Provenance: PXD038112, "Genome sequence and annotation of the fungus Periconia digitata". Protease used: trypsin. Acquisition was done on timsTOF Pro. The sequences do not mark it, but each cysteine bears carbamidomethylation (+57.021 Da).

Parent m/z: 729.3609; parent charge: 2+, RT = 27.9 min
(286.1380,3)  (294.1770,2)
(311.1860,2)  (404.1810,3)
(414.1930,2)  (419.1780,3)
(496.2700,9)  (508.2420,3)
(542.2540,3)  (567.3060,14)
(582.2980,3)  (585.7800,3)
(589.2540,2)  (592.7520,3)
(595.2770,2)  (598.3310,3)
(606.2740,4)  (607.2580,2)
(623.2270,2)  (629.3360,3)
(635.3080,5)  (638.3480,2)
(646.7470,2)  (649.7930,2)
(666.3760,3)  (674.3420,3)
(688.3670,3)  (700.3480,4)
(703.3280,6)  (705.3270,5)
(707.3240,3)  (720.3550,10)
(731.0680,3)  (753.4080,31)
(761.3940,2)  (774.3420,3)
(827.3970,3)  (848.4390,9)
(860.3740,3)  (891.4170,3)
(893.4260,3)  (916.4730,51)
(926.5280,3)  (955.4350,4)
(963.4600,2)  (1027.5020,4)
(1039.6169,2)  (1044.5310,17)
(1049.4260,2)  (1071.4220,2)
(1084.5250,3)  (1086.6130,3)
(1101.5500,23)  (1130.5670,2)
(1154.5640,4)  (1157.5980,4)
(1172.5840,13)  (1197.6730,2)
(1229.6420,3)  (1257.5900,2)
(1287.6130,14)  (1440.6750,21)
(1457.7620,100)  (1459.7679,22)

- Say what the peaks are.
  m/z 294.1770: y2
m/z 496.2700: y4
m/z 567.3060: y5
m/z 666.3760: y6
m/z 753.4080: y7
m/z 916.4730: y8
m/z 1044.5310: y9
m/z 1101.5500: y10
m/z 1172.5840: y11
m/z 1287.6130: y12
m/z 286.1380: b3
m/z 414.1930: b5
m/z 542.2540: b6
m/z 891.4170: b9
m/z 1027.5020: y9-NH3
m/z 1084.5250: y10-NH3
m/z 1154.5640: y11-H2O
m/z 635.3080: y12-H2O++
m/z 774.3420: b8-H2O
m/z 720.3550: p-H2O++

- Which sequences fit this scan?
  1. GLDAGQYSVATTFK, probability 99%